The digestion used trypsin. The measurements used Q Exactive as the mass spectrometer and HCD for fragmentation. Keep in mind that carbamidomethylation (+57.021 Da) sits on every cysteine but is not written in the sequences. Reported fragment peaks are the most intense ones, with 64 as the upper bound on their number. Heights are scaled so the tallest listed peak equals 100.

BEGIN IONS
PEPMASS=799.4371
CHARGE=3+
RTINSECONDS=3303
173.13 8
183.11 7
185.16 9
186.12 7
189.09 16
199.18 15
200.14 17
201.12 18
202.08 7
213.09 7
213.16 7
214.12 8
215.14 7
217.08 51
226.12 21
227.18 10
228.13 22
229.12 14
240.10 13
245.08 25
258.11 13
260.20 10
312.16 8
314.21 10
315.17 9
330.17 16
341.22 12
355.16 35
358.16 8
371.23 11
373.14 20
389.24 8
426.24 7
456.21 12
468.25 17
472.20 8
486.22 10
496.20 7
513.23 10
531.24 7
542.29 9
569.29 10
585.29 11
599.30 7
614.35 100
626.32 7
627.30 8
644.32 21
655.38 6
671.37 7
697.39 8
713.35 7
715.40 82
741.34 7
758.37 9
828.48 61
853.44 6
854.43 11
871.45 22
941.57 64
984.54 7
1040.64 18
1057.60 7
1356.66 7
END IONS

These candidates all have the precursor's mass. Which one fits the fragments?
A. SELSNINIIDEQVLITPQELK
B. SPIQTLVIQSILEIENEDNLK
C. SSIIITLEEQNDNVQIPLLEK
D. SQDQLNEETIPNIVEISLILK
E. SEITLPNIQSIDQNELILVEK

The answer is SELSNINIIDEQVLITPQELK, option A. Matched b and y fragment ions: 15 for A, 2 for B, 1 for C, 1 for D and 2 for E.

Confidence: firm, 99%
Peak labels: y2 +LK 260.20, y3 +E 389.24, y5 +PQ 614.35, y6 +T 715.40, y7 +I 828.48, y8 +L 941.57, y9 +V 1040.64, b2 +SE 217.08, b3 +L 330.17, b5 +SN 531.24, b6 +I 644.32, b7 +N 758.37, b8 +I 871.45, b9 +I 984.54, b12 +DEQ 1356.66, y3-H2O 371.23, y6-H2O 697.39, b3-H2O 312.16, b5-H2O 513.23, b6-H2O 626.32, b6-NH3 627.30, b7-NH3 741.34, b8-H2O 853.44, b8-NH3 854.43, a2 189.09, int LS-CO 173.13, int LS-H2O 183.11, int VL-CO 185.16, int II-CO 199.18, int NI-CO 200.14, int LS 201.12, int SN 202.08, int VL 213.16, int IT 215.14, int PQ 226.12, int II 227.18, int NI 228.13, int ID 229.12, int EQ-H2O 240.10, int DE 245.08, int EQ 258.11, int LSN 315.17, int INI 341.22, int PQE 355.16, int IDE 358.16, int DEQ 373.14, int TPQE 456.21, int PQEL 468.25, int DEQV 472.20, int IDEQ 486.22